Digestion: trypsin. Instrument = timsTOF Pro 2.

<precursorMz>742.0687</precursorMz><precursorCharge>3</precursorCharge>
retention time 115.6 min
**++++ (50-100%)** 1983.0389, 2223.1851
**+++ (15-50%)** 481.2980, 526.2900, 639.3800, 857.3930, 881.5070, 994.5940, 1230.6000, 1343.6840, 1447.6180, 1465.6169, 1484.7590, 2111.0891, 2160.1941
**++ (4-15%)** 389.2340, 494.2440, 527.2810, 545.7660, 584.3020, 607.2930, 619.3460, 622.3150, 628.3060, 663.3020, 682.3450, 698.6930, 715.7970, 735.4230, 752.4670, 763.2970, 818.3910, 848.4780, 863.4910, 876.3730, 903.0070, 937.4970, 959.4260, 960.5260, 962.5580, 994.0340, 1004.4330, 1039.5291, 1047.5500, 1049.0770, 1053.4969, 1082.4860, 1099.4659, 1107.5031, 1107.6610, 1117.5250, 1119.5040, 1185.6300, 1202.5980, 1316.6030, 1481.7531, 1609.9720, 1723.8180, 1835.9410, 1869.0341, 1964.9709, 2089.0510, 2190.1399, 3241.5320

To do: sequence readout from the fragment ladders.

Precursor: m/z 742.0687; charge: 3+; neutral mass: 2223.184 Da.

Stepping through the y ions from the C-terminus, beginning from water plus a proton (19.018):
y 389.2340: +370.2162 = a gap of unknown composition
y 526.2900: +137.0560 = H
y 639.3800: +113.0900 = L/I
y 752.4670: +113.0870 = L/I
y 881.5070: +129.0400 = E
y 994.5940: +113.0870 = L/I
y 1107.6610: +113.0670 = L/I
y 1983.0389: +875.3779 = a gap of unknown composition
y 2111.0891: +128.0502 = Q
From: last y ion; to: whole peptide (MH+); difference: 113.10 = L/I

b-ion series, N-terminus onward, starting at 1.007 (a proton):
b 857.3930: +856.3857 = a gap of unknown composition
b 1004.4330: +147.0400 = M(+15.99)
b 1117.5250: +113.0920 = L/I
b 1230.6000: +113.0750 = L/I
b 1343.6840: +113.0840 = L/I
b 1835.9410: +492.2570 = a gap of unknown composition
b 1964.9709: +129.0299 = E
From the last b ion to the whole peptide (MH+ - H2O): 241.21 = a gap of unknown composition

Joining the ladders at b 857.3930 and y 1983.0389: 615.23 = a gap of unknown composition

What the steps support is LQ[615.23 Da]M[Oxidation]LLLELLHE[241.21 Da]; they leave the rest open. L is written for L/I.

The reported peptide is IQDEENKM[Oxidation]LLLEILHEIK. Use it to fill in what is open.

- DEENK: calculated 615.250, observed 615.23
- IK: calculated 241.179, observed 241.21
Total: 2223.182 Da calculated, 2223.184 Da from the precursor.

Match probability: 0.99
Labelled peaks:
389.2340,y3+
526.2900,y4+
639.3800,y5+
752.4670,y6+
881.5070,y7+
994.5940,y8+
1107.6610,y9+
1983.0389,y16+
2111.0891,y17+
857.3930,b7+
1004.4330,b8+
1117.5250,b9+
1230.6000,b10+
1343.6840,b11+
1835.9410,b15+
1964.9709,b16+
1039.5291,b17++
863.4910,y7-H2O+
1047.5500,y17-NH3++
607.2930,b10-NH3++
1202.5980,a10+